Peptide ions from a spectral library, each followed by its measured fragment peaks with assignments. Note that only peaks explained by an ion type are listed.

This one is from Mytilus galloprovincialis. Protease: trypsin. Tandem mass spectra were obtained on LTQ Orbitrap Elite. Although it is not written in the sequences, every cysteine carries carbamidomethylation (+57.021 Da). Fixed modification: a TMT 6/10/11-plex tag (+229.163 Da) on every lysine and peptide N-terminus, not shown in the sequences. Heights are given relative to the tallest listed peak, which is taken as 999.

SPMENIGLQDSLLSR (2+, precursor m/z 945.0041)
101.07 49 imm(Q)
112.09 70 imm(R-17)
158.09 66 y1-17
175.12 303 y1
230.17 999 whole tag
245.12 148 y2-17
262.15 65 y2
289.21 379 a1
317.20 402 b1
331.12 90 int QDS
358.14 132 int PME
375.24 88 y3
414.20 91 int ENIG
472.19 145 int PMEN
517.30 52 a3
545.30 118 b3
575.35 738 y5
646.34 115 a4
674.34 188 b4
760.39 75 a5
788.38 254 b5
818.44 68 y7
901.46 121 b6
958.48 155 b7
988.54 257 y9
1101.63 103 y10
1215.67 86 y11
Confidence in the match: 99%

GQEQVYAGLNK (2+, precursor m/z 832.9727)
101.07 43 imm(Q)
230.17 999 whole tag
259.20 55 a1
287.19 162 b1
292.13 27 int YAG
356.19 18 int AGLN
376.28 219 y1
386.17 33 int QEQ
387.26 144 a2
391.20 24 int QVY
415.25 239 b2
473.29 25 y2-17
490.32 152 y2
516.30 178 a3
544.29 430 b3
603.40 82 y3
644.36 324 a4
660.42 283 y4
672.35 727 b4
731.46 195 y5
743.43 190 a5
771.42 442 b5
894.53 226 y6
906.48 70 a6
934.48 267 b6
993.59 67 y7
1005.52 125 b7
1044.53 42 b8-18
1062.54 150 b8
Confidence in the match: 99%